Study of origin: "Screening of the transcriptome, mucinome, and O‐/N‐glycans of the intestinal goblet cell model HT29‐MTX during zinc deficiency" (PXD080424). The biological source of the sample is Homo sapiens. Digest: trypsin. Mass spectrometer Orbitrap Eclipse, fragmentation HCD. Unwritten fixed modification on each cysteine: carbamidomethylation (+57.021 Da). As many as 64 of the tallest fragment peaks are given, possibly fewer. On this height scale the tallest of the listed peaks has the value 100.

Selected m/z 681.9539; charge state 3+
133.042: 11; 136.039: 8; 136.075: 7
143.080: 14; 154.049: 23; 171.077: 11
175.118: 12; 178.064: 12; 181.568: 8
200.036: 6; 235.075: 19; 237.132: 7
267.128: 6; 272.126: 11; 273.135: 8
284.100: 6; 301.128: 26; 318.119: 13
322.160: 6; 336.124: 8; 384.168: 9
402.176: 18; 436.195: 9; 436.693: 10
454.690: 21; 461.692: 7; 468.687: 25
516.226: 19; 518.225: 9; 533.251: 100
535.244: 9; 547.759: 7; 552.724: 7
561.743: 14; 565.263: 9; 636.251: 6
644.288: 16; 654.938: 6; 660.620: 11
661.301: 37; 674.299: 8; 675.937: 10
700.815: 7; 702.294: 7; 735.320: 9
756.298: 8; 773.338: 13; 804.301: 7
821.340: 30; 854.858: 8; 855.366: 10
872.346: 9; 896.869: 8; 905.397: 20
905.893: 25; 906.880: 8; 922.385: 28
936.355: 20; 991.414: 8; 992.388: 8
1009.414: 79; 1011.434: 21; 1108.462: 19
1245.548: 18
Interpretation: SM[Oxidation]TYHYHVSTCQPTCR
Est. probability: 0.99
Close rivals: none
PTMs: oxidation on M2
Molecular formula: C84H126N26O28S3
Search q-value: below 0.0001
Organism: Homo sapiens
Residues whose order the peaks leave open: S1-M2
Identified fragments: 533.251 -> y4, 1009.414 -> y8, 661.301 -> y5, 821.340 -> y6, 922.385 -> y7, 301.128 -> int(YH), 468.687 -> b7²⁺, 905.893 -> y14²⁺ M+1, 905.397 -> y14²⁺, 936.355 -> b7, 516.226 -> y4-NH3, 235.075 -> b2, 402.176 -> y6-H2O²⁺, 1245.548 -> y10, 644.288 -> y5-NH3, 561.743 -> b9²⁺, 773.338 -> y12²⁺, 318.119 -> y2-NH3, 175.118 -> y1, 272.126 -> b3-CH4SO, 660.620 -> parent-CH4SO³⁺, 171.077 -> b2-CH4SO, 133.042 -> imm(C(cam)), 855.366 -> b14²⁺, 675.937 -> parent-H2O³⁺, 436.195 -> y3, 518.225 -> b8²⁺, 273.135 -> int(YH-CO), 336.124 -> b3, 756.298 -> b12²⁺, 992.388 -> y8-NH3, 854.858 -> y13²⁺, 896.869 -> y14-NH3²⁺, 991.414 -> y8-H2O, 461.692 -> y7²⁺, 552.724 -> b9-H2O²⁺, 804.301 -> y6-NH3, 136.075 -> imm(Y), 267.128 -> y4²⁺, 636.251 -> b5